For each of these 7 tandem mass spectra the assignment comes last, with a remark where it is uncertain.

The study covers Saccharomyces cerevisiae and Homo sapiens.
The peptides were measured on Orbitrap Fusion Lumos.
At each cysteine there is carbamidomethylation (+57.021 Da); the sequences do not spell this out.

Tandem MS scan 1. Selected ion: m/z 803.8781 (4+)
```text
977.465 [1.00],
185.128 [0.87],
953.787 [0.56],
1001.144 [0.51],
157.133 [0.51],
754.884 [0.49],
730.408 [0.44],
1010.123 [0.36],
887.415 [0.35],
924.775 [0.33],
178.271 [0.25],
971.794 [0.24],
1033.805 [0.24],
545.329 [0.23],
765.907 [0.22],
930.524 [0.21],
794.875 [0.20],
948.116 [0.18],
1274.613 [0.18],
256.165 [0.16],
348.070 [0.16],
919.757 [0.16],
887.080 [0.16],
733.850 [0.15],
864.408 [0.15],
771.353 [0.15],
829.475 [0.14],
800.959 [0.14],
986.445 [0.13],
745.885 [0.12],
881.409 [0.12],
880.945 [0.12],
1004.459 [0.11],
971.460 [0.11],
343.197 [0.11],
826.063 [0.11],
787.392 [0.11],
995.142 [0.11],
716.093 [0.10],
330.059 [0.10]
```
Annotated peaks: none made
Best candidate: no peptide assigned

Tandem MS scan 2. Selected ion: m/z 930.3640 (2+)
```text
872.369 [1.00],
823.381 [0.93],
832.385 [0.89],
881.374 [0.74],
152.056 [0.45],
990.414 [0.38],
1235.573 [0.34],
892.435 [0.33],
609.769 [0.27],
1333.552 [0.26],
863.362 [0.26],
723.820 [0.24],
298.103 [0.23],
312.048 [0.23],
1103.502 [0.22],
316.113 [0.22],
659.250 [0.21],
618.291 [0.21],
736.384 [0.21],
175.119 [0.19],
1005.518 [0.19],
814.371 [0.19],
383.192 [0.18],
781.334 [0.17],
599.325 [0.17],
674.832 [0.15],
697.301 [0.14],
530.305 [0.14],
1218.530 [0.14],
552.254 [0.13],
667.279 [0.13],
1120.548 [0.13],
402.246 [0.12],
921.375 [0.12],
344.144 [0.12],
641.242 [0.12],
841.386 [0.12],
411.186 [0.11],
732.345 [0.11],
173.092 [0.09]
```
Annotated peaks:
173.092  a(2)
175.119  y(1)
298.103  b(3)-H2O
316.113  b(3)
344.144  internal-DID
402.246  y(3)
411.186  b(4)-H2O
530.305  y(4)
552.254  y(9)-H3PO4++
599.325  y(5)-H3PO4
609.769  y(10)-H3PO4++
641.242  b(6)-H2O
659.250  b(6)
667.279  y(11)-H3PO4++
697.301  y(5)
723.820  y(12)-H3PO4++
736.384  y(6)-H3PO4
781.334  y(13)-H3PO4++
881.374  prec-H3PO4++
990.414  y(8)-H3PO4
1103.502  y(9)-H3PO4
1218.530  y(10)-H3PO4
1333.552  y(11)-H3PO4
Best candidate: EADIDDLS[Phospho]SHS[Phospho]QNLR
Assignment confidence: 0.85
Other contenders: EADIDDLSS[Phospho]HS[Phospho]QNLR (0.15)
Too few site-determining ions to place the modification firmly.
Stretches of unproven order: E1-D3, I4-D6, L7-H10, N13-L14

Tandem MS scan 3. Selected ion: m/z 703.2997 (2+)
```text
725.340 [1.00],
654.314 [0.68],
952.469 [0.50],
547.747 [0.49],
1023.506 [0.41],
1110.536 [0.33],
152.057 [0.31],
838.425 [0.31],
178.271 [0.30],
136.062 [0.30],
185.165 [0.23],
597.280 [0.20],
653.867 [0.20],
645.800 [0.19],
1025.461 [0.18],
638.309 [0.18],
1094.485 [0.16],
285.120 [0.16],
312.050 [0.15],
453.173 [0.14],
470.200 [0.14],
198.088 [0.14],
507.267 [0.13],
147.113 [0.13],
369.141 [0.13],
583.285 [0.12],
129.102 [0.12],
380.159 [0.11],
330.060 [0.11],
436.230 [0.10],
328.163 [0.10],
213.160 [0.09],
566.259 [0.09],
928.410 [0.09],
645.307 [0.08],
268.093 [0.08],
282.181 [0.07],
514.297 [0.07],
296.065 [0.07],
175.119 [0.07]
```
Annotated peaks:
175.119  y(1)
198.088  b(2)-H3PO4
285.120  b(3)-H3PO4
296.065  b(2)
436.230  y(3)
470.200  b(5)-H3PO4
507.267  y(4)
583.285  b(6)-H3PO4
638.309  y(5)
654.314  prec-H3PO4++
725.340  y(6)
838.425  y(7)
952.469  y(8)
1023.506  y(9)
1110.536  y(10)
Best candidate: S[Phospho]QSANISMANFR
Assignment confidence: 0.99
Stretches of unproven order: S1-Q2, N10-F11

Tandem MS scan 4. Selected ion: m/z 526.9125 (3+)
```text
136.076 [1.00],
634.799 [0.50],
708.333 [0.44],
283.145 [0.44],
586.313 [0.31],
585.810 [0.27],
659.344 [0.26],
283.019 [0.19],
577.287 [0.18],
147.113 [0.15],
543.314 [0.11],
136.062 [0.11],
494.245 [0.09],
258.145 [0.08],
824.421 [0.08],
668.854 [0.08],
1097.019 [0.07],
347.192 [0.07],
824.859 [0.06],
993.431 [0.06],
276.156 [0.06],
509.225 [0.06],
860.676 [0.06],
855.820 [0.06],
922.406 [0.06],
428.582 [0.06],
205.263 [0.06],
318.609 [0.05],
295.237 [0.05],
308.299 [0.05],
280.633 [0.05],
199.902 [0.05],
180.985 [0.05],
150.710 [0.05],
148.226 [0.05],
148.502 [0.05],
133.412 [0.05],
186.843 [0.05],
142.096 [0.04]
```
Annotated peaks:
136.076  imm(Y)
147.113  y(1)
258.145  y(2)-H2O
276.156  y(2)
283.145  a(2)
347.192  y(3)
543.314  y(5)
577.287  y(10)++
585.810  y(11)-H3PO4++
586.313  y(11)-H3PO4++ isotope
634.799  y(11)++
659.344  y(12)-H3PO4++
708.333  y(12)++
Best candidate: YFDSVRST[Phospho]PVAEK
Assignment confidence: 0.65
Other contenders: YFDSVRS[Phospho]TPVAEK (0.20); YFDS[Phospho]VRSTPVAEK (0.10)
Too few site-determining ions to place the modification firmly.

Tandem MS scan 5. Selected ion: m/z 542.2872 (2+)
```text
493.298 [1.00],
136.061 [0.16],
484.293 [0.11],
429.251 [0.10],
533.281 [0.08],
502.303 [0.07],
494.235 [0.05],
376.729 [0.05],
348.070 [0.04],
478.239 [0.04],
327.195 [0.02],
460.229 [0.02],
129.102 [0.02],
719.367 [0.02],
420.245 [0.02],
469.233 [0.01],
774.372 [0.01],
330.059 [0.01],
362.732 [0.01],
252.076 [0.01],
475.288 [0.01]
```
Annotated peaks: none made
Best candidate: no peptide assigned

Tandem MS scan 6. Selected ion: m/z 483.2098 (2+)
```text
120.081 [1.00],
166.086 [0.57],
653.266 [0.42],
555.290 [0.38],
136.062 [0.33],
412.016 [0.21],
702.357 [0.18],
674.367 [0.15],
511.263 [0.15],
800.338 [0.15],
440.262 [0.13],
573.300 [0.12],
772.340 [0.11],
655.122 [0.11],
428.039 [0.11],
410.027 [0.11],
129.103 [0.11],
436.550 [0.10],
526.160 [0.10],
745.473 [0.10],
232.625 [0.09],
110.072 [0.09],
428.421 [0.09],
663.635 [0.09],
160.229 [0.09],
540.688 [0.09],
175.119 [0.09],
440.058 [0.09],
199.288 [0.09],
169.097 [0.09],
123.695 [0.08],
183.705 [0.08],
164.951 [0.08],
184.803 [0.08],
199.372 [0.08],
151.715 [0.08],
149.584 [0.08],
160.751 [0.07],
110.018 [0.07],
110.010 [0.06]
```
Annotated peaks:
120.081  imm(F)
166.086  y(1)
440.262  b(4)-H3PO4
555.290  b(5)-H3PO4
653.266  b(5)
702.357  b(6)-H3PO4
772.340  a(6)
800.338  b(6)
Best candidate: RTS[Phospho]LDFF
Assignment confidence: 0.70
Other contenders: RT[Phospho]SLDFF (0.30)
Too few site-determining ions to place the modification firmly.

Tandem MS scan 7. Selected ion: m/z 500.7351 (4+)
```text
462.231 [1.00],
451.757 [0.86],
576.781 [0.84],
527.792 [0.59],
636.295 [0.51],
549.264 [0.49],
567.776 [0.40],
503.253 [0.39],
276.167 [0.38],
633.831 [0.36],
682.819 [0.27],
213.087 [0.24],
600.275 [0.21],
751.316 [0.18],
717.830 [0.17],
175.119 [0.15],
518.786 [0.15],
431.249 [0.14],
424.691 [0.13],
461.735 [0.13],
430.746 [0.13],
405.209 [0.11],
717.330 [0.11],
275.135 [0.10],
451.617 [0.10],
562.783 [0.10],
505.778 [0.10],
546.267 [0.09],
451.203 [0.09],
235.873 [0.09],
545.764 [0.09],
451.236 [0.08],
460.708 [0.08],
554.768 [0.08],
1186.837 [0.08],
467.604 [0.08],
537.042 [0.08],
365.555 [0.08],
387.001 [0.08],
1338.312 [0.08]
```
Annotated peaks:
175.119  y(1)
213.087  internal-PD
275.135  y(5)++
276.167  y(2)
405.209  y(3)
424.691  y(8)++
461.735  b(7)++
462.231  y(4)
503.253  b(8)-H2O++
527.792  b(9)-H3PO4++
549.264  y(5)
567.776  b(9)-H2O++
576.781  b(9)++
633.831  b(11)-H3PO4++
636.295  y(6)
682.819  b(11)++
717.330  b(12)-H2O++
717.830  b(12)-H2O++ isotope
751.316  y(7)
Best candidate: KRRNS[Phospho]TVTEPDSSGETR
Assignment confidence: 0.65
Other contenders: KRRNST[Phospho]VTEPDSSGETR (0.30)
Too few site-determining ions to place the modification firmly.